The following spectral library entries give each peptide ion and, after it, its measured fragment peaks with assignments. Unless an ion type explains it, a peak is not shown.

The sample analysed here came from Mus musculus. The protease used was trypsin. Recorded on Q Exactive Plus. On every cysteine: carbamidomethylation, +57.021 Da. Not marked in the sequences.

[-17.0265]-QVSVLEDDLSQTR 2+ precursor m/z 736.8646
102.055: 1287 <imm(E)>;
159.112: 3242 <int(VS-CO)>;
169.097: 497 <int(VS-H2O)>;
175.119: 4443 <y1>;
183.113: 792 <a2>;
185.164: 1172 <int(VL-CO)>;
187.107: 595 <int(VS)>;
201.124: 764 <int(LS)>;
213.159: 614 <int(VL)>;
215.138: 1776 <int(LE-CO)>;
243.134: 2013 <int(LE)>;
276.166: 1805 <y2>;
280.130: 716 <b3-H2O>;
286.176: 546 <int(VSV)>;
298.139: 2072 <b3>;
316.149: 1554 <int(DLS)>;
369.213: 5444 <a4>;
379.197: 6836 <b4-H2O>;
397.208: 7544 <b4>;
404.224: 810 <y3>;
473.189: 575 <int(LEDD)>;
491.256: 4524 <y4>;
510.292: 1840 <b5>;
604.341: 4180 <y5>;
719.368: 4099 <y6>;
834.391: 9238 <y7>;
945.431: 1691 <y8-H2O>;
963.436: 10000 <y8>;
1058.501: 564 <y9-H2O>;
1059.500: 727 <y9-NH3>;
1076.520: 9336 <y9>
ID confidence: very strong, 99%